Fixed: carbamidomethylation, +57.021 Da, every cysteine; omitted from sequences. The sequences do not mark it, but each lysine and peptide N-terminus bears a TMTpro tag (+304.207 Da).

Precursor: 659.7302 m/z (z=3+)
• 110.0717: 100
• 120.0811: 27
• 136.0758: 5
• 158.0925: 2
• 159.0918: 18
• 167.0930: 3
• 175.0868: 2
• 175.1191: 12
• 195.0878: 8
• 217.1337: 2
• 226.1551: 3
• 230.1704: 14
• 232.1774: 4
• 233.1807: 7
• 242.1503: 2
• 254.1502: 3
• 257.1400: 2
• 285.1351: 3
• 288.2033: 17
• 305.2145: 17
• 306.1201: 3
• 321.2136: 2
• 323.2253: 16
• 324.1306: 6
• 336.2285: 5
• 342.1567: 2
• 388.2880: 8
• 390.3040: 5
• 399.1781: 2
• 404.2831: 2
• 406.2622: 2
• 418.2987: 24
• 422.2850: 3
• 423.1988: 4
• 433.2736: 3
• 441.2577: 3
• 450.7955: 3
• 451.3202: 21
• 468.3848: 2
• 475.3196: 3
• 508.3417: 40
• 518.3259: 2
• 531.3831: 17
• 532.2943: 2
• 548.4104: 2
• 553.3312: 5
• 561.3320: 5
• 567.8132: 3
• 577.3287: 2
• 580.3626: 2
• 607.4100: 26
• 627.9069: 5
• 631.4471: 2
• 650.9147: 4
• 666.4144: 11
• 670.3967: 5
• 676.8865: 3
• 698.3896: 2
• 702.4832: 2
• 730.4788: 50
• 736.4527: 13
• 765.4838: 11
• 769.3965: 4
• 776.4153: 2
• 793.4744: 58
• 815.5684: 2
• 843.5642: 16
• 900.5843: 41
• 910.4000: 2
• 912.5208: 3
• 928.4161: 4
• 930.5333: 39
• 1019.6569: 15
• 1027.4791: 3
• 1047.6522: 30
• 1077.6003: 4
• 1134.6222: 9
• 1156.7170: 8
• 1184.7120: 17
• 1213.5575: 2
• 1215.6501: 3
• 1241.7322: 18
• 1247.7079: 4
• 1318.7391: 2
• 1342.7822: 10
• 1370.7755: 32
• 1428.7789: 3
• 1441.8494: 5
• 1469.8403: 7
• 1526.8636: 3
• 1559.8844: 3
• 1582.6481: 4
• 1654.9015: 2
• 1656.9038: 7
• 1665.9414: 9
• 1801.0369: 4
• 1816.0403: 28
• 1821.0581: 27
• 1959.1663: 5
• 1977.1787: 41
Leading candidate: LLQALGFHGEVGK - secure
Mods: only the fixed ones; Molecular formula: C79[13C]14H151N19[15N]4O23; Precursor mass error: -0.8 ppm; Explained intensity: 71%; From protein: ADP-dependent glucokinase isoform X1 (ADPGK, A0A9F2R0V9); Location: 87-99; Taxon: Python bivittatus; Residues the ladder does not order: none
Peak labels:
mz,ion
110.0717,Imm-H
120.0811,Imm-F
167.0930,int(HG-CO)
195.0878,int(HG)
242.1503,int(LQ)
257.1400,int(FH-CO)
285.1351,int(FH)
305.2145,intact tag
306.1201,int(HGE-H2O)
324.1306,int(HGE)
342.1567,int(GFH)
390.3040,a1
399.1781,int(GFHG)
418.2987,b1
423.1988,int(HGEV)
451.3202,y1
508.3417,y2
531.3831,b2
567.8132,y8++
607.4100,y3
631.4471,a3
676.8865,b10-H2O++
702.4832,a4
730.4788,b4
736.4527,y4
793.4744,y5
815.5684,a5
843.5642,b5
900.5843,b6
912.5208,y6-H2O
930.5333,y6
1019.6569,a7
1047.6522,b7
1077.6003,y7
1134.6222,y8
1156.7170,a8
1184.7120,b8
1241.7322,b9
1247.7079,y9
1318.7391,y10
1342.7822,a10
1370.7755,b10
1441.8494,a11
1469.8403,b11
1526.8636,b12
1559.8844,y12
1977.1787,precursor

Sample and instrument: The sample under study is from Python bivittatus. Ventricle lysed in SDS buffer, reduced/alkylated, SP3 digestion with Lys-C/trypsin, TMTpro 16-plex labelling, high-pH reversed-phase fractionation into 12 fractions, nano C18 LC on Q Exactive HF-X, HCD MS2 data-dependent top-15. Conditions of this sample: material: heart ventricle tissue; mixed: pooled feeding timepoints (TMT multiplex). Proteolysis: trypsin. Mass spectrometer used: Q Exactive HF-X. The software merged each recognised isotope cluster into one peak at charge 1.